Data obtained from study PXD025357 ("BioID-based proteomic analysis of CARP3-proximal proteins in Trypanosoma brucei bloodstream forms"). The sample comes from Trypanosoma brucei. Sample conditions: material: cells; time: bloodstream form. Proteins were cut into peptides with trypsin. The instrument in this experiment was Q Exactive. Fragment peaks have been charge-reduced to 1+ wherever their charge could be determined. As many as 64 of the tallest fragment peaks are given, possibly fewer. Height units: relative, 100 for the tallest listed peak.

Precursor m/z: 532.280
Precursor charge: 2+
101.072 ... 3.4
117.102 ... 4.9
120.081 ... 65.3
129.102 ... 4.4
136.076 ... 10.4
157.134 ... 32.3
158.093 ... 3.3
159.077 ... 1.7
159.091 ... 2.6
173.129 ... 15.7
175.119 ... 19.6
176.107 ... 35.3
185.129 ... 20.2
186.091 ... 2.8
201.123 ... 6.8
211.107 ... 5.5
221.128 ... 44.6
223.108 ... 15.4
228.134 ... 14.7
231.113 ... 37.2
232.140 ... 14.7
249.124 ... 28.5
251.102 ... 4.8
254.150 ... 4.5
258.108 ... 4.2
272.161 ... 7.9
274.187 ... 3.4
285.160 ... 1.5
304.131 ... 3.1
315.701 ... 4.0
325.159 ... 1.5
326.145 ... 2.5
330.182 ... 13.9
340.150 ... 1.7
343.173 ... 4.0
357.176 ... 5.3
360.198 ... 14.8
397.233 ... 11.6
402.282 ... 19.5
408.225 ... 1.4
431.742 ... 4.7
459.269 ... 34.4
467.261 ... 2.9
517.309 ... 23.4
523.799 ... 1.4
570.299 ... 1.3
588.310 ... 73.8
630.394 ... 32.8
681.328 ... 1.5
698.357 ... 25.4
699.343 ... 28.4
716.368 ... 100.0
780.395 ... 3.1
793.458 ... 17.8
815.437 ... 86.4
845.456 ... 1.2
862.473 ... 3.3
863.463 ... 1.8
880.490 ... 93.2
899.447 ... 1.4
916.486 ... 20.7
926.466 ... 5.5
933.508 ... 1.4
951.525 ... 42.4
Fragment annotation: y1+ (175.12), y2+ (232.14), y3+ (360.20), y4+ (459.27), y5+ (588.31), y6+ (716.37), y7+ (815.44), y7++ (408.23), y8+ (916.49), b2+ (249.12), y1-NH3+ (158.09), y3-NH3+ (343.17), y5-H2O+ (570.30), y6-H2O+ (698.36), y6-NH3+ (699.34), b2-H2O+ (231.11), b3-H2O+ (330.18), a2+ (221.13), int. TV-CO (173.13), int. TV (201.12), int. VQ (228.13), int. QE (258.11), int. VQE (357.18), immonium Q (101.07), immonium F (120.08)
Peptide candidates:
1) FTVQEVQGR (99%)
PTMs: none
Molecular formula: C46H74N14O15
Calculated mass: 1062.5458 Da
Bonds covered: 8 of 8
Observed mass: 1062.545 Da